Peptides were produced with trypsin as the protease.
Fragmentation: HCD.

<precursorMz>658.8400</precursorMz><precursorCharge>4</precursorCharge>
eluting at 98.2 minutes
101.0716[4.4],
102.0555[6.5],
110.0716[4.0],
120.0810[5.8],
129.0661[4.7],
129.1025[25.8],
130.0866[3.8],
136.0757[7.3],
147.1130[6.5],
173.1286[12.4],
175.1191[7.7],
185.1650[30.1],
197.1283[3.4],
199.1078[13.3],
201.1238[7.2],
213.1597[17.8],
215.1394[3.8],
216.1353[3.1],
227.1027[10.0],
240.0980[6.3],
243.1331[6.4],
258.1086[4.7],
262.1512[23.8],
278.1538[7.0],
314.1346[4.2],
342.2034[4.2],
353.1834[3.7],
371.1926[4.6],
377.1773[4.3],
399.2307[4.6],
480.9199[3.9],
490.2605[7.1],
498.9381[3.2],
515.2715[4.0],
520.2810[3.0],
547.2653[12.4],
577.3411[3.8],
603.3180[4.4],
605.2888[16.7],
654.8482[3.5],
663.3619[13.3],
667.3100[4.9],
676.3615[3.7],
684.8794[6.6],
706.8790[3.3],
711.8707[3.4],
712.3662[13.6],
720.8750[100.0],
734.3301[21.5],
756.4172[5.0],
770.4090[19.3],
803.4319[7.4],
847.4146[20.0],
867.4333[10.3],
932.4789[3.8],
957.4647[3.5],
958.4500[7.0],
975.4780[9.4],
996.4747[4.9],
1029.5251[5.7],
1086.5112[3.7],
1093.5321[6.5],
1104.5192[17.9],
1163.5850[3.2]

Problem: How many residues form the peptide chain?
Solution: The peptide has 22 residues.

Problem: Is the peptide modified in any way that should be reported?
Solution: Yes, as follows: oxidation on M18.

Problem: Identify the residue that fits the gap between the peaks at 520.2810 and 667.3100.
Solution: The distance between the peaks is 147.0290, which fits the residue mass of methionine (M) with oxidation, 147.0354.

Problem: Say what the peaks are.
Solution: 720.88 is b12^2+ | 129.10 is y1-H2O | 770.41 is b13^2+ | 712.37 is b12-NH3^2+ | 663.36 is b11^2+ | 547.27 is y9^2+ | 867.43 is y7 | 803.43 is y7-CH4SO | 278.15 is y2 | 102.06 is immonium E | 147.11 is y1 | 1093.53 is y9 | 1029.53 is y9-CH4SO | 667.31 is y5 | 996.47 is y8 | 399.23 is b3 | 603.32 is y5-CH4SO | 314.13 is int(PES) | 515.27 is y9-CH4SO^2+ | 480.92 is b12^3+ | 130.09 is y1-NH3 | 932.48 is y8-CH4SO | 577.34 is b9^2+ | 654.85 is b11-NH3^2+ | 711.87 is b12-H2O^2+ | 520.28 is y4

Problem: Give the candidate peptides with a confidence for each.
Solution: RLELRKEVEGDDVPESIM[+15.9949]LEMK
Assignment confidence: confident, 98%
Not ruled out: none

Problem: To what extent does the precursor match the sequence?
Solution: The calculated m/z is 658.8385, so the error is +2.3 ppm.

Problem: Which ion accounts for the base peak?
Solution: The m/z 720.8750 peak is b12^2+, meaning the first 12 residues (RLELRKEVEGDD), charge 2+.

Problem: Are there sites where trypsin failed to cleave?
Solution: 3 (after R1, R5 and K6).